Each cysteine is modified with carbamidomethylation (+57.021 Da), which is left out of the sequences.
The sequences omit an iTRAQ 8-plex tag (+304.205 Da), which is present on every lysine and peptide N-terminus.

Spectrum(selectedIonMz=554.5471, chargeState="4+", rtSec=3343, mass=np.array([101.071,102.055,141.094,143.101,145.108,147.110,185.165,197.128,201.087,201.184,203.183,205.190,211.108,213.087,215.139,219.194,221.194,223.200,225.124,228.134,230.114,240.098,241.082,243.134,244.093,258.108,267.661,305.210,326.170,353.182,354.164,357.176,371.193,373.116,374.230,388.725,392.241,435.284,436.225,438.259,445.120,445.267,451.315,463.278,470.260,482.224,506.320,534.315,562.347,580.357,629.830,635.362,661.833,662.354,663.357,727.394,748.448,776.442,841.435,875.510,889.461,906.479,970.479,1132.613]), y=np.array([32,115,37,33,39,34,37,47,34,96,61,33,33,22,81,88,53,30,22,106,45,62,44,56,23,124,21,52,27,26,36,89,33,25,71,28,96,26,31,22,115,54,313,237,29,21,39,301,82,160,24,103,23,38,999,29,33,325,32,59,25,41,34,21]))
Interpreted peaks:
101.07	imm. Q
102.06	imm. E
201.09	int(AE)
215.14	int(EI-CO)
225.12	int(EI-H2O)
228.13	int(VQ)
230.11	int(QE-CO)
240.10	int(QE-H2O)
243.13	int(EI)
244.09	int(EN)
258.11	int(QE)
305.21	tag ion
353.18	int(QEI-H2O)
357.18	int(VQE)
371.19	int(QEI)
392.24	b1
435.28	a2
445.27	b2-H2O
451.32	y1
463.28	b2
470.26	int(EIVQ)
506.32	a3
534.32	b3
562.35	y2-H2O
580.36	y2
635.36	a4
661.83	y8-H2O²⁺
663.36	b4
727.39	y3
748.45	a5
776.44	b5
841.44	y4
875.51	b6
906.48	y5-CH4SO
970.48	y5
1132.61	b8
Leading candidate: SAAEIVQEIENM[Oxidation]EK
Estimated confidence: very strong
Also possible: none in contention
Modifications: oxidation on M12; Molecular formula: C80[13C]14H159N23[15N]2O33S; Calculated monoisotopic mass: 2214.1663 Da; Error: -3.2 ppm; Intensity explained: 77%; Bond coverage: 12 of 13; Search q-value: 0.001

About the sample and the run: The sample was sourced from Rattus rattus. Proteins were subjected to digestion with trypsin. Which instrument and fragmentation? LTQ Orbitrap Velos and HCD.